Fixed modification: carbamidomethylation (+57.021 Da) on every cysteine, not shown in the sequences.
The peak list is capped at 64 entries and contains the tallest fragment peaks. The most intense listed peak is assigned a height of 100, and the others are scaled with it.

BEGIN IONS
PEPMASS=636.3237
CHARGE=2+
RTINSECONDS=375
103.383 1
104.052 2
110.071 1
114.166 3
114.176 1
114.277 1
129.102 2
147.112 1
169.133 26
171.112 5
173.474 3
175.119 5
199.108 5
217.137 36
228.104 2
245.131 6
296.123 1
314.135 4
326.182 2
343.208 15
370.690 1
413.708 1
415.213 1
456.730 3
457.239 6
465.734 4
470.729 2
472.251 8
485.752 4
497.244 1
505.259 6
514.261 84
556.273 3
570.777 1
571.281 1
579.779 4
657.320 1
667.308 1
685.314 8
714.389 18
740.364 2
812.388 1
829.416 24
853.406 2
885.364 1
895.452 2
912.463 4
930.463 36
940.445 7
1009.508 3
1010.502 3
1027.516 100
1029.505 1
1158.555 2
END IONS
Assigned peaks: 175.12 (y1 +R); 343.21 (y3 +PA); 472.25 (y4 +E); 714.39 (y5 +K[GG]); 829.42 (y6 +D); 415.21 (y6++); 930.46 (y7 +T); 465.73 (y7++); 1027.52 (y8 +P); 514.26 (y8++); 1158.56 (y9 +M); 579.78 (y9++); 245.13 (b2 +IM); 326.18 (y3-NH3); 812.39 (y6-NH3); 456.73 (y7-H2O++); 1009.51 (y8-H2O); 505.26 (y8-H2O++); 570.78 (y9-H2O++); 217.14 (a2); 171.11 (int(PT-CO)); 199.11 (int(PT)); 296.12 (int(PTD-H2O)); 314.14 (int(PTD)); 556.27 (int(PTDK[GG])); 685.31 (int(PTDK[GG]E)); 104.05 (imm(M)); 571.28 (y9-H2O++ isotope)
Assignment: IMPTDK[GG]EPAR 99%
PTMs: a diglycine remnant of ubiquitin on K6
Protein match: Sodium-coupled neutral amino acid transporter 3 (Slc38a3, Q9DCP2)
Location: 456-465
Taxon: Mus musculus
Observed mass: 1270.633 Da
Residues the ladder does not order: P8-A9

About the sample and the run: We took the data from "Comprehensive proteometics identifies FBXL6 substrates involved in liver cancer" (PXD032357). The analysed material came from Mus musculus. The sample: material: liver tissue; health: tumour-adjacent tissue. Proteolytic enzyme: trypsin. Run on Orbitrap Fusion, fragmented with HCD.